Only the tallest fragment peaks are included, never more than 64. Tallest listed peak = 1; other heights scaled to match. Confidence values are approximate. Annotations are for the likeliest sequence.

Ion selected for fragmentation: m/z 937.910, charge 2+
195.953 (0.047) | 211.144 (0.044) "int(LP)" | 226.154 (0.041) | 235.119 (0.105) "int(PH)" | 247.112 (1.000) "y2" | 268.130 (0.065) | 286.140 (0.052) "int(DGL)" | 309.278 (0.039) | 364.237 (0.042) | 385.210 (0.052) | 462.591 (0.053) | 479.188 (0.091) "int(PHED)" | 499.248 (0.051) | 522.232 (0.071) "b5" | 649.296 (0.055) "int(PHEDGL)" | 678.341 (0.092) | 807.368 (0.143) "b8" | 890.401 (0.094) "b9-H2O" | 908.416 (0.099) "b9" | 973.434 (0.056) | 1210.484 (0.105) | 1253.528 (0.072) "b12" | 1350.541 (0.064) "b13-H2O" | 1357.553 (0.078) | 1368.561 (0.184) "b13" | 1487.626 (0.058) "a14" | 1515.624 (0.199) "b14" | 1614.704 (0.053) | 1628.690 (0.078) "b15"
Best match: ASPHEDGLTTEDDFLPM - 90%
Mods: none; Calculated mass: 1873.8040 Da; Bonds covered: 7 of 16; Species: Caenorhabditis elegans; Specificity: one end was not made by the enzyme

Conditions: The sample was obtained from Caenorhabditis elegans. Digestion protease: chymotrypsin.